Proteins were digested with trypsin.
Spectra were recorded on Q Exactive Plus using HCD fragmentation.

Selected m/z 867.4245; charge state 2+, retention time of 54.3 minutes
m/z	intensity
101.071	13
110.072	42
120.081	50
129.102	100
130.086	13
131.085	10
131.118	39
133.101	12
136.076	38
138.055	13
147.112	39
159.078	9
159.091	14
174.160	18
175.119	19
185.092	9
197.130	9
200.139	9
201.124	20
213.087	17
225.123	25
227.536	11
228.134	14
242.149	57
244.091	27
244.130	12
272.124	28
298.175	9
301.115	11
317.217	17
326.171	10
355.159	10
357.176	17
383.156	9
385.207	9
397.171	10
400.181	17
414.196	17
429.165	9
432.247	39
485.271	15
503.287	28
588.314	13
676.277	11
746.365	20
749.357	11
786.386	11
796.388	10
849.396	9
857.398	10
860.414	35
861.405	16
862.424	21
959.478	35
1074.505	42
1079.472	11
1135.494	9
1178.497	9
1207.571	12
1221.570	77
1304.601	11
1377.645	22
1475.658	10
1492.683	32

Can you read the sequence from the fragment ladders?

With m/z 867.4245 and charge 2+, the precursor has a neutral mass of 1732.834 Da.

We read the y series from the C-terminus, starting from water plus a proton (19.018):
y1 147.112: +128.094 = K
y3 317.217: +170.105 = a gap consistent with A + V, or G + L/I
y4 432.247: +115.030 = tentatively D
y5 503.287: +71.040 = A
y7 746.365: +243.078 = a gap consistent with D + Q, or E + N
y8 860.414: +114.049 = N
y9 959.478: +99.064 = V
y10 1074.505: +115.027 = D
y11 1221.570: +147.065 = F
y13 1377.645: +156.075 = a gap consistent with G + V
y14 1492.683: +115.038 = D
What is left from the last y ion to MH+: 241.16 = a gap consistent with L/I + Q

b-ion ladder, read starting at the N-terminus, from a single proton (1.007):
b2 242.149: +241.142 = a gap consistent with L/I + Q
b3 357.176: +115.027 = D
b4 414.196: +57.020 = G

From b 414.196, y 1221.570 and the neutral mass: 99.08 = V

Reading, N- to C-terminus: [241.142]DGVFDVN[243.078]A[115.030][170.105]K (unresolved stretches are given as masses).

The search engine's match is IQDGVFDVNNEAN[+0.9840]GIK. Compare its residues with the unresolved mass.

241.142 Da is IQ, whose residues add up to 241.143.
243.078 Da is NE, whose residues add up to 243.086.
115.030 Da is N[+0.9840], whose residues add up to 115.027.
170.105 Da is GI, whose residues add up to 170.106.
Whole peptide: calculated 1732.827 Da, measured 1732.834.

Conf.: 99%
Annotated peaks: 129.102 y1-18; 1221.570 y11; 242.149 b2; 120.081 immonium F; 1074.505 y10; 432.247 y4; 147.112 y1; 959.478 y9; 860.414 y8; 1492.683 y14; 272.124 int. DGV; 503.287 y5; 244.091 int. QD; 225.123 b2-17; 1377.645 y13; 746.365 y7; 317.217 y3; 414.196 b4; 400.181 int. QDGV; 357.176 b3; 130.086 y1-17; 101.071 immonium Q; 301.115 int. QDG; 857.398 b8-17; 1475.658 y14-17; 397.171 b4-17